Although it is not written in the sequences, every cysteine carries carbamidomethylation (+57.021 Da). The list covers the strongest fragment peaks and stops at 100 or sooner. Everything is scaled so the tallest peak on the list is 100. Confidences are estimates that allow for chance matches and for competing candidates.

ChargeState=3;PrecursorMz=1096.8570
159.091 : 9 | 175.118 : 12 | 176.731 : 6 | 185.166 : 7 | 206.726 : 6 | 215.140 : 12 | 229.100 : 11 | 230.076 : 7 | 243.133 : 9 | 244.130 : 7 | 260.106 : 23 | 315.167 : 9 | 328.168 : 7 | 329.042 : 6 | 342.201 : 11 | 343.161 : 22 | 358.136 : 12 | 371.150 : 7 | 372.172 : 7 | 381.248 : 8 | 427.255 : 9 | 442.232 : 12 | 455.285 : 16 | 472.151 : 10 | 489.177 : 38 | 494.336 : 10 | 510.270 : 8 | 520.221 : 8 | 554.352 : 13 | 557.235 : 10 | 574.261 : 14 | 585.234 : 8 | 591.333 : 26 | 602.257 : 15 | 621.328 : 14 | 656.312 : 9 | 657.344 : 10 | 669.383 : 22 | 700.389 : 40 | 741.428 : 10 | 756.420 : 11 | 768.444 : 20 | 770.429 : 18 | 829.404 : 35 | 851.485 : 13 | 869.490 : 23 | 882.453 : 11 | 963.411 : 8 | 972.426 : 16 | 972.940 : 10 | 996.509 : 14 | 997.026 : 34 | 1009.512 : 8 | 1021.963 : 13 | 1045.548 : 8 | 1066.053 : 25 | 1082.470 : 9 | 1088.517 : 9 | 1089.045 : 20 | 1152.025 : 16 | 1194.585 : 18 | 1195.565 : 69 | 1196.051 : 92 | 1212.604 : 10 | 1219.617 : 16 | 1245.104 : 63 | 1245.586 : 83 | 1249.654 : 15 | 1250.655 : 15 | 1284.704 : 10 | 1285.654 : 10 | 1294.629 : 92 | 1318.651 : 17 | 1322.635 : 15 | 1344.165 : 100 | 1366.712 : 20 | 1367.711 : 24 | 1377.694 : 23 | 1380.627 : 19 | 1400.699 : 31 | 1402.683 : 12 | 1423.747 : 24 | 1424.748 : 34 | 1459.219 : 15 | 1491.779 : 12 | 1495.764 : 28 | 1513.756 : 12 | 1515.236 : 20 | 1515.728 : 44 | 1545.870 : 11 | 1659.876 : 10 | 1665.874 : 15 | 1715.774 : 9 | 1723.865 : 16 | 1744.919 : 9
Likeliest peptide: MQNDIVVVSIFVNPTQFGEGEDYDRYPR
P(correct): 90%
Modified residues: none
Error: -2.0 ppm
Share of listed intensity explained: 37%
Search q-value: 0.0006
Source protein: Pantothenate synthetase (panC, O67891)
Fragment ions:
- y1, 175.118
- y4, 591.333
- y16++, 972.426
- y17++, 1021.963
- y19++, 1152.025
- y20++, 1195.565
- y21++, 1245.104
- y22++, 1294.629
- y23++, 1344.165
- y24++, 1400.699
- y26++, 1515.236
- b2, 260.106
- b4, 489.177
- b5, 602.257
- y16-H2O++, 963.411
- b4-NH3, 472.151
- b5-NH3, 585.234
- b8-NH3, 882.453
- a5, 574.261
- internal-NDI, 343.161
- internal-QND, 358.136
- internal-DIVV, 427.255
- internal-NDIV, 442.232
- y26++ iso1, 1515.728

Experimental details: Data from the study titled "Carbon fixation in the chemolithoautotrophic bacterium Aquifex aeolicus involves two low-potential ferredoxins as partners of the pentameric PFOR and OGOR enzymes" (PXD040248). Sampled organism(s): Aquifex aeolicus. Peptides were generated by digestion with trypsin. How were the spectra acquired? On Q Exactive, using HCD.